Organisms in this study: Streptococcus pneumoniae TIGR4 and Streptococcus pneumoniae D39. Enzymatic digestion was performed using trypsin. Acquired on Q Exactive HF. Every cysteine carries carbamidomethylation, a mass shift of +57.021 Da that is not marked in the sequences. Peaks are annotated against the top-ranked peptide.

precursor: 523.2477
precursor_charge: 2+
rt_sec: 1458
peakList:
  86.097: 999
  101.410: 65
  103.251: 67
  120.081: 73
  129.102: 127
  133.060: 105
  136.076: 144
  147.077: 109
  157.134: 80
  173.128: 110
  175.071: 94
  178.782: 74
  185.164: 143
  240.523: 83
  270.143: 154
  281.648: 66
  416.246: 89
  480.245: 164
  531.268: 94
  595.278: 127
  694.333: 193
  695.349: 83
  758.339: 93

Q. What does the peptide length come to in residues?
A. Its length is 9 residues.

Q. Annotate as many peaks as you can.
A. 86.097 -> imm(L/I); 129.102 -> y1-H2O; 136.076 -> imm(Y); 147.077 -> a2; 175.071 -> b2; 270.143 -> b3-H2O; 480.245 -> y4; 595.278 -> y5; 758.339 -> y6

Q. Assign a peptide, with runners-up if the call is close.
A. SSIYDSM[+15.9949]VK
Conf.: 99%